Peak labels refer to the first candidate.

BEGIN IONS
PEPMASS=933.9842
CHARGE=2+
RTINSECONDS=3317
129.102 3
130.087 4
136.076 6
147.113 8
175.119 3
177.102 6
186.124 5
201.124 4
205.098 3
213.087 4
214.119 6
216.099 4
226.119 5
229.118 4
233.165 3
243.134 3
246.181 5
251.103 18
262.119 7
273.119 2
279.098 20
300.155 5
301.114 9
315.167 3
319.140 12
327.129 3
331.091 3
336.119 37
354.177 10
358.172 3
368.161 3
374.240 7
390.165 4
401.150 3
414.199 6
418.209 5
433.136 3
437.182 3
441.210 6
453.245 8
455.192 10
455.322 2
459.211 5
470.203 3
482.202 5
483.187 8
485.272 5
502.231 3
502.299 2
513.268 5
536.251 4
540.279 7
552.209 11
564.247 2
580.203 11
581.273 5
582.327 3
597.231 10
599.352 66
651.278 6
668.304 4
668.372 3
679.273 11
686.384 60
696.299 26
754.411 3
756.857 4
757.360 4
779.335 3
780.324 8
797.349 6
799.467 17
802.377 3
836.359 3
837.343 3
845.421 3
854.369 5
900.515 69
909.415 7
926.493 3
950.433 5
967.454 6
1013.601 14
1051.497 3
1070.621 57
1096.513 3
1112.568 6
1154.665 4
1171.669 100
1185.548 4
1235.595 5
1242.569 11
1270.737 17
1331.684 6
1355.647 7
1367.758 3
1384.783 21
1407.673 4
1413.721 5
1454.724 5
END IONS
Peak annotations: {"y1-H2O": 129.102, "y1-NH3": 130.087, "imm. Y": 136.076, "y1": 147.113, "internal-GF-CO": 177.102, "internal-NV-CO": 186.124, "internal-VT": 201.124, "internal-GF": 205.098, "internal-NV": 214.119, "internal-PQ": 226.119, "y2": 246.181, "a2": 251.103, "internal-FN": 262.119, "b2": 279.098, "internal-NVT": 315.167, "internal-GFN": 319.140, "b3": 336.119, "internal-PQQ": 354.177, "internal-YGF": 368.161, "y3": 374.240, "internal-GFNV": 418.209, "internal-SPQQ": 441.210, "internal-PQQV": 453.245, "a4": 455.192, "internal-YGFN": 482.202, "b4": 483.187, "y4-NH3": 485.272, "y4": 502.299, "b5-NH3": 580.203, "y5-NH3": 582.327, "b5": 597.231, "y5": 599.352, "a6": 668.304, "y6-H2O": 668.372, "b6-NH3": 679.273, "y6": 686.384, "b6": 696.299, "b7-H2O": 779.335, "b7-NH3": 780.324, "b7": 797.349, "y7": 799.467, "b8-H2O": 836.359, "b8-NH3": 837.343, "b8": 854.369, "y8": 900.515, "b9-NH3": 950.433, "b9": 967.454, "y9": 1013.601, "y10": 1070.621, "y11": 1171.669, "y12": 1270.737, "y13-NH3": 1367.758, "y13": 1384.783}
Hits:
* DYGFNVTGITISPQQVK: 0.99
Modified residues: none
Molecular formula: C84H131N21O27
Intensity explained: 78%
Backbone bonds with an ion: 15 of 16
Neutral mass: 1865.954 Da
Order taken from the database: D1-Y2

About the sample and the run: The biological source of the sample is Synechocystis sp. PCC 6803 substr. GT-I. The peptides result from digestion with trypsin. Spectra from Q Exactive HF, fragmentation method HCD.